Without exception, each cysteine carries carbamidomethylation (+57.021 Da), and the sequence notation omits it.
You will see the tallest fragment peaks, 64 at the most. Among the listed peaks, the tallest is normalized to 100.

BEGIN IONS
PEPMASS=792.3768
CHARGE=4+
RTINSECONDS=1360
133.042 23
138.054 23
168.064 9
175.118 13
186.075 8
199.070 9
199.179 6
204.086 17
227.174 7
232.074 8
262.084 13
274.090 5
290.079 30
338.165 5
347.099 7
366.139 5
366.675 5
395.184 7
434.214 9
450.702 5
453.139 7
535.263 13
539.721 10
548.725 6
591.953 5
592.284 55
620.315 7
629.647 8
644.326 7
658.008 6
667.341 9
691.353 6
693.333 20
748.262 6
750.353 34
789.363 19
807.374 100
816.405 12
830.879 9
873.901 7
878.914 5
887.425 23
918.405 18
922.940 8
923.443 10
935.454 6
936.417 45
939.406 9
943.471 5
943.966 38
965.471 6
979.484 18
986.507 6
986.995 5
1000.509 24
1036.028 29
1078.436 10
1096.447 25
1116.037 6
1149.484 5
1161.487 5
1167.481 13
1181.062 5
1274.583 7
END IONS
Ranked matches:
#1 CEYSAHKEGVLKEEILLACEGGTGTCVR (prob. 99%)
Elemental formula: C132H216N38O46S3 | Precursor error: -3.5 ppm | Explained intensity: 79% | Bonds covered: 18 of 27 | Species: Homo sapiens | Neutral mass: 3165.478 Da | Order not shown by the fragments: C1-E2, S4-H6, K7-V10, K12-E14, C26-V27
Ions assigned: 807.374 y8 | 592.284 y5 | 936.417 y9 | 943.966 b16(2+) | 750.353 y7 | 290.079 b2 | 1036.028 b18(2+) | 1096.447 y10 | 1000.509 b17(2+) | 887.425 b15(2+) | 133.042 a1 | 693.333 y6 | 789.363 y8-H2O | 918.405 y9-H2O | 262.084 a2 | 175.118 y1 | 1167.481 y11 | 535.263 y4 | 1078.436 y10-H2O | 539.721 y10-H2O(2+) | 434.214 y3 | 667.341 b17(3+) | 830.879 b14(2+) | 629.647 b16(3+) | 232.074 int AC | 453.139 b3 | 873.901 y16-H2O(2+) | 395.184 y8-H2O(2+) | 227.174 int IL | 347.099 int CEG | 1274.583 b11 | 199.179 int IL-CO | 548.725 y10(2+) | 748.262 b6 | 935.454 b16-NH3(2+) | 1116.037 b19(2+) | 1161.487 b10 | 338.165 y6-H2O(2+) | 591.953 b15(3+) | 878.914 b15-NH3(2+) | 366.675 y7-H2O(2+) | 1149.484 y11-H2O

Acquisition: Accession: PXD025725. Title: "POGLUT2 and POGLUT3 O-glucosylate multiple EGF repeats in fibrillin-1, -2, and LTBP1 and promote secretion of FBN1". Sample species: Homo sapiens. Conditions of this sample: strain: HEK293T; material: recombinant protein purified from conditioned medium; genotype: wild type; protein: LTBP1. Proteins were proteolysed with trypsin. Precursors were fragmented using HCD; instrument: Q Exactive.